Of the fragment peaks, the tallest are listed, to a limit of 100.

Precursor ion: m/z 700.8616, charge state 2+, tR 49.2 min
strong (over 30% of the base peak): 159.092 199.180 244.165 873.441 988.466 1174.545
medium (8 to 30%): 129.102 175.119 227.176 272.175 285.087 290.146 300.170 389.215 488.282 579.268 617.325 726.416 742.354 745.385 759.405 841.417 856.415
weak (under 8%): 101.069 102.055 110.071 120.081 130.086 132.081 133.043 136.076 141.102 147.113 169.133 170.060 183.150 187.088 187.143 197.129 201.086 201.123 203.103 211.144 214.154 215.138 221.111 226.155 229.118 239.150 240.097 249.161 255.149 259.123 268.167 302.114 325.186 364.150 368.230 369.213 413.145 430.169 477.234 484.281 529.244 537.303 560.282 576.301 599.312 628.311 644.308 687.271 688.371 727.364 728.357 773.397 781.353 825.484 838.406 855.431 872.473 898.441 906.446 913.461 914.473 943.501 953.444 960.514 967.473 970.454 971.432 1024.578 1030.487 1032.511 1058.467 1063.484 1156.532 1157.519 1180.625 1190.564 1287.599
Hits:
1) IIWDQQEVVDR [99%]
PTMs: none | Error: -0.7 ppm | Share of listed intensity explained: 63% | Backbone bonds with an ion: 9 of 10 | Organism: Sordaria macrospora
Labelled peaks: y9 (1174.545), a2 (199.180), y8 (988.466), Imm-W (159.092), y7 (873.441), y6 (745.385), y1 (175.119), y5 (617.325), b2 (227.176), y3 (389.215), y4 (488.282), int IW-28 (272.175), y2 (290.146), y7-17 (856.415), y9-17^2 (579.268), int IW (300.170), int WD (302.114), y8-17 (971.432), Imm-Q (101.069), y6-17 (728.357), int WDQ (430.169), y7-18 (855.431), int EV-28 (201.123), int EV (229.118), y9-17 (1157.519), y5-18 (599.312), y8-18 (970.454), y9-18 (1156.532), Imm-E (102.055)
Probably mixed in: AEYLVVPPSQVAK, charge 2, m/z 700.89; its peaks: y1 (147.113), b2 (201.086), b3 (364.150), b4 (477.234), b5 (576.301), y7 (726.416), y8 (825.484)

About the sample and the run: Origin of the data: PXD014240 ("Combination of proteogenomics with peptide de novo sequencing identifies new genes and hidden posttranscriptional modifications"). Organism of origin: Sordaria macrospora. The sample: strain: R19027 (wild type); genotype: wild type; genome: PRJNA391581; material: mycelium; time: 7 days; medium: BMM liquid medium; method: trypsin digestion, pH 8. Digestion of the proteins employed trypsin.